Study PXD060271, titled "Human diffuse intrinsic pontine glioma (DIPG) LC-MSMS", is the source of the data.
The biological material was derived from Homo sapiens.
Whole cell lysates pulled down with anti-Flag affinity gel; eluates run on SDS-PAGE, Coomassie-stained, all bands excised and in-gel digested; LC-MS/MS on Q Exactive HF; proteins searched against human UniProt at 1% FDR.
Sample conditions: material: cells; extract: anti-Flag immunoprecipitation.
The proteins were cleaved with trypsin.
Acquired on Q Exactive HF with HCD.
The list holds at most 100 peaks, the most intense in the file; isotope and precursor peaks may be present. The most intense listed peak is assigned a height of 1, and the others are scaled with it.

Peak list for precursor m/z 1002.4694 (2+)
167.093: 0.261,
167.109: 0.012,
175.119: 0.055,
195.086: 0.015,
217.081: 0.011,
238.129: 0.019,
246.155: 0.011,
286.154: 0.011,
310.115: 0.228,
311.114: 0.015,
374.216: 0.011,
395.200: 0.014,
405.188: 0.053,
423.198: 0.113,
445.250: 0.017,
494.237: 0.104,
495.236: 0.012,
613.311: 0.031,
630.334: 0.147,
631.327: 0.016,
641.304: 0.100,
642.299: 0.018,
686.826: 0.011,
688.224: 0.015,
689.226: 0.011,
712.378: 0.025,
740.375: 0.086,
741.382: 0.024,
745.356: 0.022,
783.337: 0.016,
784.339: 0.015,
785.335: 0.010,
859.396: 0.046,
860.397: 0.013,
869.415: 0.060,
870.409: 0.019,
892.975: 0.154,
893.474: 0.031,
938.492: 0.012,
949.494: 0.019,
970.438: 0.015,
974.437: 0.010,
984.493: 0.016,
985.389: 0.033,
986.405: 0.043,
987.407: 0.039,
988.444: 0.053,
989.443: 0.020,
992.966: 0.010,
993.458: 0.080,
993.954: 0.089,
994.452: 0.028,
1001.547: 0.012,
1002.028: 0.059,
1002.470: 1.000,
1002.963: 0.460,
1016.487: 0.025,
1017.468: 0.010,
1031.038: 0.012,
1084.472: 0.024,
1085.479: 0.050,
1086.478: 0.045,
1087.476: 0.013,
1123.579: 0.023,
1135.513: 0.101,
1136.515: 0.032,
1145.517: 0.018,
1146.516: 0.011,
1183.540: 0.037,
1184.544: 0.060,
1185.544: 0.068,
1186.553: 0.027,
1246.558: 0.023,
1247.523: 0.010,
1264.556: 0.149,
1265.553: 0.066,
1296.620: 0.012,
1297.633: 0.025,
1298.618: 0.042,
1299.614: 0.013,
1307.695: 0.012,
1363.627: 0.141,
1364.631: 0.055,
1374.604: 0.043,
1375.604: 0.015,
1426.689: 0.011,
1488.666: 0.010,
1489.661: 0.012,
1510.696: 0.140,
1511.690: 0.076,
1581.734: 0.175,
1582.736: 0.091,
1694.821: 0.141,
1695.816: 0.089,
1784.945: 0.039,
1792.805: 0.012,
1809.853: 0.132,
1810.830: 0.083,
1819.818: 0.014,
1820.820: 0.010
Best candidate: [Carbamidomethyl]-HDIAFVEFENDGQAGAAR - more likely than not, 70% / H[Carbamidomethyl]DIAFVEFENDGQAGAAR - less likely, 15%
The peaks do not settle the modification site.
From protein: U2 small nuclear ribonucleoprotein B'' (SNRPB2, P08579)
Residues: 187-204
Protein's organism: Homo sapiens
Neutral mass: 2002.924 Da
Annotation (first sequence): {"175.119": "y1", "246.155": "y2", "374.216": "y4", "445.250": "y5", "630.334": "y7", "745.356": "y8", "859.396": "y9", "988.444": "y10", "1135.513": "y11", "1264.556": "y12", "1363.627": "y13", "1510.696": "y14", "1581.734": "y15", "1694.821": "y16", "1809.853": "y17", "195.086": "b1", "310.115": "b2", "423.198": "b3", "494.237": "b4", "641.304": "b5", "740.375": "b6", "869.415": "b7", "1016.487": "b8", "1145.517": "b9", "1374.604": "b11", "613.311": "y7-NH3", "970.438": "y10-H2O", "1246.558": "y12-H2O", "1247.523": "y12-NH3", "1792.805": "y17-NH3", "405.188": "b3-H2O", "167.093": "a1", "395.200": "a3", "712.378": "a6", "993.458": "parent-H2O 2+", "1002.470": "parent 2+", "495.236": "b4 iso1", "741.382": "b6 iso1", "860.397": "y9 iso1", "989.443": "y10 iso1", "993.954": "parent-H2O 2+ iso1", "994.452": "parent-H2O 2+ iso2", "1002.963": "parent 2+ iso1", "1136.515": "y11 iso1", "1146.516": "b9 iso1", "1265.553": "y12 iso1", "1364.631": "y13 iso1", "1375.604": "b11 iso1", "1511.690": "y14 iso1", "1582.736": "y15 iso1", "1695.816": "y16 iso1"}